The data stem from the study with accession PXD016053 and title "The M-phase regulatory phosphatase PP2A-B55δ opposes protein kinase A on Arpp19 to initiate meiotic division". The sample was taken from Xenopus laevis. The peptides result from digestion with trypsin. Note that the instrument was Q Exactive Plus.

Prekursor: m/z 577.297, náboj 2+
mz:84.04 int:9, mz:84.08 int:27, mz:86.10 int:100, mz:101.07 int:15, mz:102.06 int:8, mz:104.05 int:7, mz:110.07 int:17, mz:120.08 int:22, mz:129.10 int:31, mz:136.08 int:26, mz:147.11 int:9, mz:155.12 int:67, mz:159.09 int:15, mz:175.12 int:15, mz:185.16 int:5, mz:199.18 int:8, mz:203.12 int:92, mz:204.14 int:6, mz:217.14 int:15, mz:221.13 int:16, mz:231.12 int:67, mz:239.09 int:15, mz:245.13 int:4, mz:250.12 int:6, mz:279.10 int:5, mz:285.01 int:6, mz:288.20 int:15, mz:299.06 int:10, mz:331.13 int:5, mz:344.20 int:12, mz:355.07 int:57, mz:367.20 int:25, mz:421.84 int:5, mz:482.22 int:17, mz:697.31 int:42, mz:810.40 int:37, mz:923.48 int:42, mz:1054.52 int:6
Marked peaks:
* 147.11 = y1
* 204.14 = y2
* 367.20 = y3
* 482.22 = y4
* 697.31 = y6
* 810.40 = y7
* 923.48 = y8
* 1054.52 = y9
* 231.12 = b2
* 344.20 = b3
* 129.10 = y1-H2O
* 203.12 = a2
* 217.14 = internal ML-CO
* 245.13 = internal ML
* 279.10 = internal DY
* 331.13 = internal SQD
* 84.04 = imm(Q-NH3)
* 84.08 = imm(K-NH3)
* 86.10 = imm(L/I)
* 101.07 = imm(Q)
* 104.05 = imm(M)
* 136.08 = imm(Y)
Peptide call: VMLLSQDYGK (99%)
Formula: C51H84N12O16S; Bonds covered: 8 of 9; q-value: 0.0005; Measured neutral mass: 1152.579 Da; Residues whose order the peaks leave open: S5-Q6